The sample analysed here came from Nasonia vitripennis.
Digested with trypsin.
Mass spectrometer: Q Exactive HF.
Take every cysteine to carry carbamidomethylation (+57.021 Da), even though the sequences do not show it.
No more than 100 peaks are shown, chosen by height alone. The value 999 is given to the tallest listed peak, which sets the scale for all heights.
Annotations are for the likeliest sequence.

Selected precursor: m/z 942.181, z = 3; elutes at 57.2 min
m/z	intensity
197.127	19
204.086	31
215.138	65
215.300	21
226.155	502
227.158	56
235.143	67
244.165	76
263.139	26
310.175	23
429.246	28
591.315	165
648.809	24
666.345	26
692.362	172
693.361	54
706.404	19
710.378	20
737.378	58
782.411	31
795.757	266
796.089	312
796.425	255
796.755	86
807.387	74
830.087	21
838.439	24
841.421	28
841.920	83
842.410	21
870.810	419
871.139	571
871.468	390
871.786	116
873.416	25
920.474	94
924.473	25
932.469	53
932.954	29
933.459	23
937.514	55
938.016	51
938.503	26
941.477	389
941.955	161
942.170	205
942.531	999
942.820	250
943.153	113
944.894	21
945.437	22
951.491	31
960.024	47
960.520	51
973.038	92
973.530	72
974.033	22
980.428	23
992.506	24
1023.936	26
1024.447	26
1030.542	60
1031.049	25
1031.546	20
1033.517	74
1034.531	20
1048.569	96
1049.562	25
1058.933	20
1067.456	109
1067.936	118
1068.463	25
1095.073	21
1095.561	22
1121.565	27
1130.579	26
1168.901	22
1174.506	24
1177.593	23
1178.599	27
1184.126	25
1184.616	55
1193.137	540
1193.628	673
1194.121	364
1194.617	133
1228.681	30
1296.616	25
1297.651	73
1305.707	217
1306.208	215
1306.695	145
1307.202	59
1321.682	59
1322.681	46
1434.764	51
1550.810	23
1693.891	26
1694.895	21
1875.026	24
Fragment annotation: 197.13 = b_2-H2O; 215.14 = b_2; 310.18 = y_2; 591.32 = y_5; 666.35 = int. PKPVED; 692.36 = y_6; 693.36 = y_6 isotope; 807.39 = y_7; 870.81 = y_24+++; 871.14 = y_24+++ isotope; 871.47 = y_24+++ 2nd isotope; 920.47 = y_8; 937.51 = y_17++; 938.02 = y_17++ isotope; 973.04 = y_18++; 1030.54 = y_19++; 1031.05 = y_19++ isotope; 1031.55 = y_19++ 2nd isotope; 1048.57 = b_10; 1095.07 = y_20++; 1184.13 = y_22-H2O++; 1184.62 = y_22-NH3++; 1193.14 = y_22++; 1305.71 = y_24++; 1306.21 = y_24++ isotope; 1321.68 = y_12; 1322.68 = y_12 isotope; 1434.76 = y_13
What it could be:
1. TIPKPVEDAPKVDISSVKLDTPPSYK (confidence 0.99)
Theoretical neutral mass: 2823.5270 Da; Bond coverage: 14 of 25; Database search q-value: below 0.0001; Species: Nasonia vitripennis; Order taken from the database: T1-I2, P3-K4, P5-V6, K11-D13, S15-K18, P22-S24, Y25-K26